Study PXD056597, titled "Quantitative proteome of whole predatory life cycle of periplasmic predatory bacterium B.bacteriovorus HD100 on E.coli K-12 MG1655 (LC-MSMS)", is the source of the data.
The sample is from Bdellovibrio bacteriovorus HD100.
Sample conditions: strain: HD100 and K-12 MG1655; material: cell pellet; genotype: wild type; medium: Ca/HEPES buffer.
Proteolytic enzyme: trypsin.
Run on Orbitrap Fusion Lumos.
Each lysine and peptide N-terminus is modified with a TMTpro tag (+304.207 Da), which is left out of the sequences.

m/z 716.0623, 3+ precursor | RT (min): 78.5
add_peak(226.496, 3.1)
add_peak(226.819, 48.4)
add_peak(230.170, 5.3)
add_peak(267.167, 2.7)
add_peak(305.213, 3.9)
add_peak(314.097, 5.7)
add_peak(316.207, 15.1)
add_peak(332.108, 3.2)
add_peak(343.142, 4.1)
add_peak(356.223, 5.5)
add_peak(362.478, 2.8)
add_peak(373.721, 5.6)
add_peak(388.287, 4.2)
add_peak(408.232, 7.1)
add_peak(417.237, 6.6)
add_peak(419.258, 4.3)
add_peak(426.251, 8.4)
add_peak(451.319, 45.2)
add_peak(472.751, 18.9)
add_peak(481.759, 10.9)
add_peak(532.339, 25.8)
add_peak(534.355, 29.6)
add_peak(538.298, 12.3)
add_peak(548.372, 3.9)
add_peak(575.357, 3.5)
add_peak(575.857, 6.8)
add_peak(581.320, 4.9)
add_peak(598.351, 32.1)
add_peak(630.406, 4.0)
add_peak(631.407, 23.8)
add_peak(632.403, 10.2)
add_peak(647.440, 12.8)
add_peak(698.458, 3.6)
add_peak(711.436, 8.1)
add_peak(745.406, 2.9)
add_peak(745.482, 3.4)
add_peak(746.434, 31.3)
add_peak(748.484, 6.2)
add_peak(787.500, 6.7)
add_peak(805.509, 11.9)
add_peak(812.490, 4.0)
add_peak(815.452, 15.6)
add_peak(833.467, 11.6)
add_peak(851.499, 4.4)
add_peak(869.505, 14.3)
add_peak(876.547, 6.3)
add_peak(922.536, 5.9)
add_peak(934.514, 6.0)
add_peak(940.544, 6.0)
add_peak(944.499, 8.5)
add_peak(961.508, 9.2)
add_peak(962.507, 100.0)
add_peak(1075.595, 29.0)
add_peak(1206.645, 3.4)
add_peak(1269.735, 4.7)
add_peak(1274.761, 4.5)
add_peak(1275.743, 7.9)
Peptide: NLVDSEIMAGTLM[Oxidation]K 99%
Modified residues: oxidation on M13
Elemental formula: C80[13C]14H162N18[15N]4O29S2
Error: -0.9 ppm
Share of listed intensity explained: 67%
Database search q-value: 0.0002
Protein match: Ribosomal protein uS12 methylthiotransferase RimO (rimO, Q6MGT1)
Identified fragments:
y1 +K 451.319
y2 +M[Oxidation] 598.351
y3 +L 711.436
y3^2+ 356.223
y4 +T 812.490
y5 +G 869.505
y6 +A 940.544
b1 +N 419.258
b2 +L 532.339
b3 +V 631.407
b4 +D 746.434
b5 +S 833.467
b6 +E 962.507
b7 +I 1075.595
y2-64 534.355
y3-64 647.440
y4-64 748.484
y5-64 805.509
y5-18 851.499
y5-18^2+ 426.251
y6-64 876.547
y6-18 922.536
b5-18 815.452
b6-18 944.499
a6 934.514
internal DSE-18 314.097
internal DSE 332.108
intact tag 305.213